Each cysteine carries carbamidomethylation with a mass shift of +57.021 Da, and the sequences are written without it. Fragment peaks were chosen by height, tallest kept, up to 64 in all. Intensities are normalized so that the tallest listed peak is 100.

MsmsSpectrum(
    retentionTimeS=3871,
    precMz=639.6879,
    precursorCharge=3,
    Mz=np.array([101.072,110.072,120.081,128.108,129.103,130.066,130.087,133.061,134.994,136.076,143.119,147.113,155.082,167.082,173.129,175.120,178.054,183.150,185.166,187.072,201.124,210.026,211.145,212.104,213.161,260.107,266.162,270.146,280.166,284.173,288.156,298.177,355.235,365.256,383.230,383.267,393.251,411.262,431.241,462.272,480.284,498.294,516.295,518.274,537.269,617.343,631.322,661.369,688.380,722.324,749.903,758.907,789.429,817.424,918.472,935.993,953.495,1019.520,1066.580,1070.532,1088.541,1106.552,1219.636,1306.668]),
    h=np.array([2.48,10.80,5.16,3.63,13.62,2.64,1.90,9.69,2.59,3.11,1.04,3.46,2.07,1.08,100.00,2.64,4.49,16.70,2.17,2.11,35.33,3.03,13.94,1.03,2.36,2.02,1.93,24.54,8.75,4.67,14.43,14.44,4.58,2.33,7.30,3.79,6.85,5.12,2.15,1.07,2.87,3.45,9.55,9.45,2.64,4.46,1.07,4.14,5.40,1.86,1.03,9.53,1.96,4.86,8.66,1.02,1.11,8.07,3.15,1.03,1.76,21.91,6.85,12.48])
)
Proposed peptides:
#1 SLSLPLSISTTEAVSFHK (confidence 0.99)
PTMs: none | Chemical formula: C86H141N21O28 | Error: +8.5 ppm | Intensity explained: 80% | Protein: PR domain zinc finger protein 2 (PRDM2, Q13029)
Marked peaks:
* 110.072 = immonium H
* 120.081 = immonium F
* 129.103 = y1-18
* 130.087 = y1-17
* 147.113 = y1
* 173.129 = a2
* 183.150 = LP-28 internal
* 201.124 = b2
* 211.145 = LP internal
* 266.162 = y2-18
* 270.146 = b3-18
* 280.166 = SLP-18 internal
* 284.173 = y2
* 288.156 = b3
* 298.177 = SLP internal
* 383.230 = b4-18
* 411.262 = LSLP internal
* 431.241 = y3
* 480.284 = b5-18
* 498.294 = b5
* 518.274 = y4
* 617.343 = y5
* 688.380 = y6
* 749.903 = y14-18^2+
* 758.907 = y14^2+
* 817.424 = y7
* 918.472 = y8
* 1019.520 = y9
* 1088.541 = y10-18
* 1106.552 = y10
* 1219.636 = y11
* 1306.668 = y12

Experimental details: Sample organism: Homo sapiens. Conditions of this sample: strain: U2OS; material: cells; method: Q Exactive HF; fraction: F3. Fragmentation by HCD.